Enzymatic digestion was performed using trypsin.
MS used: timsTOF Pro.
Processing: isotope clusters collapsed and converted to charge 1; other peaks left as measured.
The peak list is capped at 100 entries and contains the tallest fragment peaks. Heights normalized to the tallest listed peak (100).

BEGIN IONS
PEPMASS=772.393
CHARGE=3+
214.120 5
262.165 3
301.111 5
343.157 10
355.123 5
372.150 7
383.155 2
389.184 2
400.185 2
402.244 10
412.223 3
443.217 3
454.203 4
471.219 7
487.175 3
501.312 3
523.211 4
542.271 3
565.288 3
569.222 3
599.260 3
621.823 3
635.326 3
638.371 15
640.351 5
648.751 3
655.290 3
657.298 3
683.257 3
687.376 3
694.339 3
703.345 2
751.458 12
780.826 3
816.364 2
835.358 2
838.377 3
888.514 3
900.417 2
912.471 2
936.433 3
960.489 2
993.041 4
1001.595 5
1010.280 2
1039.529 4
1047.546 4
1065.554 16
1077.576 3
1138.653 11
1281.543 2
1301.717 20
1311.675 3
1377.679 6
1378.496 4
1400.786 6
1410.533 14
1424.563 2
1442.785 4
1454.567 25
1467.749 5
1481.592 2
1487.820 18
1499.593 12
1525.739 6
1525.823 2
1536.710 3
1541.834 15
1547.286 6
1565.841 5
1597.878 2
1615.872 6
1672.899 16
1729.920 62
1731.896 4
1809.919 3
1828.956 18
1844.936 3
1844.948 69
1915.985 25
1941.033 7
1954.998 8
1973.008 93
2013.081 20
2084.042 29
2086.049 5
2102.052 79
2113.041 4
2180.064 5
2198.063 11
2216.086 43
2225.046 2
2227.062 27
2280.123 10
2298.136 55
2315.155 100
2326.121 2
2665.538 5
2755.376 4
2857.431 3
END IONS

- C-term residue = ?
  Arginine, written R.

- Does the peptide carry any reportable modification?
  Negative.

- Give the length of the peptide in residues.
  The peptide is 22 residues long.

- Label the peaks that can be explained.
  y4 = 402.244, y5 = 501.312, y6 = 638.371, y7 = 751.458, y8 = 888.514, y9 = 1001.595, y10 = 1138.653, y11 = 1301.717, y12 = 1400.786, y13 = 1487.820, y14 = 1615.872, y15 = 1672.899, y16 = 1729.920, y17 = 1844.948, y18 = 1915.985, y19 = 1973.008, y20 = 2102.052, y21 = 2216.086, b2 = 214.120, b3 = 343.157, b4 = 400.185, b5 = 471.219, b20 = 2084.042, y14-18 = 1597.878, y19-18 = 1954.998, y21-18 = 2198.063, b4-17 = 383.155, b6-17 = 569.222, b8-17 = 683.257, precursor = 2315.155, internal-NEG = 301.111, internal-NEGA = 372.150

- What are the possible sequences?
  1) VNEGADGGQSVYHIHLHVLGGR (prob. 99%)

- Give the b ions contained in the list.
  b2, b3, b4, b5 and b20.